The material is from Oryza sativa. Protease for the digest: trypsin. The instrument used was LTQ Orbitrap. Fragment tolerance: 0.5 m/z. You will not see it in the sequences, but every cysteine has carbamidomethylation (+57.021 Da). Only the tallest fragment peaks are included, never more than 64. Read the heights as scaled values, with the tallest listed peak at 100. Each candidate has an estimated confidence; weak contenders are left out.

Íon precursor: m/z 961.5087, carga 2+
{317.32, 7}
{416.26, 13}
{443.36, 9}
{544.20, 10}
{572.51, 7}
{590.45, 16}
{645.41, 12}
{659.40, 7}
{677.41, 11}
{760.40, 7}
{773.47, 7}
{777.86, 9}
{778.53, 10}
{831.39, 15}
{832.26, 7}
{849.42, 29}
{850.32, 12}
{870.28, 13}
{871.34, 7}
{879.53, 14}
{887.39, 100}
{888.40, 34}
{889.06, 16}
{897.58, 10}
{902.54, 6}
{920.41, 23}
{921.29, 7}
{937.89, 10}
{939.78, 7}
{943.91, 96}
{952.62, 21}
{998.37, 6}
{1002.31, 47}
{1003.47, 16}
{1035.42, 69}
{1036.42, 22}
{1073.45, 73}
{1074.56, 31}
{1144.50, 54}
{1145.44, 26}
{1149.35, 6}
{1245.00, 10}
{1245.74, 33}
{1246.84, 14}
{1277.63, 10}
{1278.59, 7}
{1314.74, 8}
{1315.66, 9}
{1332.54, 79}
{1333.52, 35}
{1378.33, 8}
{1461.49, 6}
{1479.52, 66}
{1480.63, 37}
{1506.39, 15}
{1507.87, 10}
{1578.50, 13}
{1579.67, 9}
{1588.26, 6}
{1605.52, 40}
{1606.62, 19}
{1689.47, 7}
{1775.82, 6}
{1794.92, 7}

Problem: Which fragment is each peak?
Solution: 317.32 y3+; 416.26 y4+; 443.36 b4+; 544.20 y5+; 590.45 b5+; 645.41 y6+; 659.40 b6-H2O+; 677.41 b6+; 760.40 b7-H2O+; 773.47 y7+; 778.53 b7+; 831.39 b8-H2O+; 849.42 b8+; 850.32 b8+ isotope; 870.28 y8-NH3+; 871.34 y8-NH3+ isotope; 887.39 y8+; 888.40 y8+ isotope; 897.58 y17++; 902.54 b9-H2O+; 920.41 b9+; 921.29 b9+ isotope; 952.62 prec-H2O++; 1002.31 y9+; 1003.47 y9+ isotope; 1035.42 b10+; 1036.42 b10+ isotope; 1073.45 y10+; 1074.56 y10+ isotope; 1144.50 y11+; 1145.44 y11+ isotope; 1149.35 b11+; 1245.74 y12+; 1246.84 y12+ isotope; 1277.63 b12+; 1278.59 b12+ isotope; 1315.66 y13-NH3+; 1332.54 y13+; 1333.52 y13+ isotope; 1378.33 b13+; 1461.49 y14-H2O+; 1479.52 y14+; 1480.63 y14+ isotope; 1506.39 b14+; 1578.50 y15+; 1579.67 y15+ isotope; 1605.52 b15+; 1606.62 b15+ isotope

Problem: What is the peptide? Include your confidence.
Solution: KSQVFSTAADNQTQVGIK (confidence 0.99)